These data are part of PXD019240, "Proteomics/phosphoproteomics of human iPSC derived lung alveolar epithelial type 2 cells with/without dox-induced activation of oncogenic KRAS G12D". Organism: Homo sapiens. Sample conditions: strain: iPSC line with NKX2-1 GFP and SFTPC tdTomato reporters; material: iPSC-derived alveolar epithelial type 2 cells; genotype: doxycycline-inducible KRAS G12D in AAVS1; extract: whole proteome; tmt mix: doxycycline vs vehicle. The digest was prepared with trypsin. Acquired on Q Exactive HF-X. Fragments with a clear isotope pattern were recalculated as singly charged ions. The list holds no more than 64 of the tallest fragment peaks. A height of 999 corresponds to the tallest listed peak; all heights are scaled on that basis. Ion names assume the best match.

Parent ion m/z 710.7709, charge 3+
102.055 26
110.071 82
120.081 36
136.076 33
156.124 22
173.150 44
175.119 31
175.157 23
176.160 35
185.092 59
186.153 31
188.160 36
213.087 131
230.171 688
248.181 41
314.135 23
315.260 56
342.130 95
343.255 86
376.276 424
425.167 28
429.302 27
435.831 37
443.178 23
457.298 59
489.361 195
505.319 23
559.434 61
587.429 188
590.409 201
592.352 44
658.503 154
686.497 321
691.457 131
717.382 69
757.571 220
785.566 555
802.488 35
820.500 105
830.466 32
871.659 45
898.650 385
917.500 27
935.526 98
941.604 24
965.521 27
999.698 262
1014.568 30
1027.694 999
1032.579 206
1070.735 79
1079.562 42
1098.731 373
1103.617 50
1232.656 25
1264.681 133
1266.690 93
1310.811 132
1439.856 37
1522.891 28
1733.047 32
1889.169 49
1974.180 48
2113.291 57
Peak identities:
102.055,immonium E
185.092,int(PD-CO)
213.087,int(PD)
230.171,intact tag
342.130,int(PDE)
376.276,y1
443.178,int(PDET)
489.361,y2
559.434,a1
587.429,b1
590.409,y3
658.503,a2
686.497,b2
691.457,y4
757.571,a3
785.566,b3
802.488,y5-H2O
820.500,y5
898.650,b4
935.526,y6
999.698,a5
1014.568,y7-H2O
1027.694,b5
1032.579,y7
1070.735,a6
1098.731,b6
1103.617,y8
1232.656,y9
1310.811,b8
1439.856,b9
1522.891,b10-H2O
Candidate peptides:
- (tmt)-K(tmt)VVLEAPDETTLK(tmt) (very strong, 99%)
Mods: a TMT 6/10/11-plex tag on the N-terminus, a TMT 6/10/11-plex tag on K1 and a TMT 6/10/11-plex tag on K13
Monoisotopic mass: 2129.2916 Da
Mass error: -0.3 ppm
Share of listed intensity explained: 81%
Cleavages seen: 12 of 12
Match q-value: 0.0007
Protein's organism: Homo sapiens
Measured neutral mass: 2129.291 Da
Order not fixed by the main ion series: none